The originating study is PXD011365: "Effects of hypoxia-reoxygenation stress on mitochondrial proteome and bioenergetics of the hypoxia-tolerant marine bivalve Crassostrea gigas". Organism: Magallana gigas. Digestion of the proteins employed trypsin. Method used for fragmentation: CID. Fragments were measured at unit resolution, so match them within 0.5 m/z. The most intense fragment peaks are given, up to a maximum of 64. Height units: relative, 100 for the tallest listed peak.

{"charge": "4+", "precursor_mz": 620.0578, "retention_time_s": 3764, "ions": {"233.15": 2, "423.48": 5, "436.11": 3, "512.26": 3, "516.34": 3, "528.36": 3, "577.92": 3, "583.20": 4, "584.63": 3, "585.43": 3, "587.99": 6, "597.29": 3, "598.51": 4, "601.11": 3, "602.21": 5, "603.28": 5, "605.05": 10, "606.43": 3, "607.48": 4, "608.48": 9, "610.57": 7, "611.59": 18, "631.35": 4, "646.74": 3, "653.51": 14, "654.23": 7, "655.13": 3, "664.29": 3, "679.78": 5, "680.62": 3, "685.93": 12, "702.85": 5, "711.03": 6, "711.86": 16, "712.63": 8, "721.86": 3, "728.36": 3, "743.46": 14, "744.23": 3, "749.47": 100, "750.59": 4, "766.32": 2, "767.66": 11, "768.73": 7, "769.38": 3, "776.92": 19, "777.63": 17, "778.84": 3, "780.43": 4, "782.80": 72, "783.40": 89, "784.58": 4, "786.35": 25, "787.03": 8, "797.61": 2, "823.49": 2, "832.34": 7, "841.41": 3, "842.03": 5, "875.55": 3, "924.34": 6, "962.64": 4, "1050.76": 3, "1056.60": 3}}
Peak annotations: 233.15 b2, 631.35 b5, 653.51 y10^2+, 685.93 b17^3+, 711.03 y11^2+, 711.86 b12^2+, 728.36 b6, 749.47 y18^3+, 767.66 y12^2+, 777.63 b13^2+, 782.80 y19^3+, 841.41 b14^2+, 875.55 y14^2+
Proposed sequence: MTIREPSELDHLMKEEDYLK - very strong
Modifications: none | Theoretical neutral mass: 2476.1978 Da | Mass error: +1.7 ppm | Explained intensity: 42% | Backbone bonds with an ion: 11 of 19 | Taxon: Magallana gigas | Order taken from the database: I3-E5, S7-E8, H11-L12, E15-D17, Y18-K20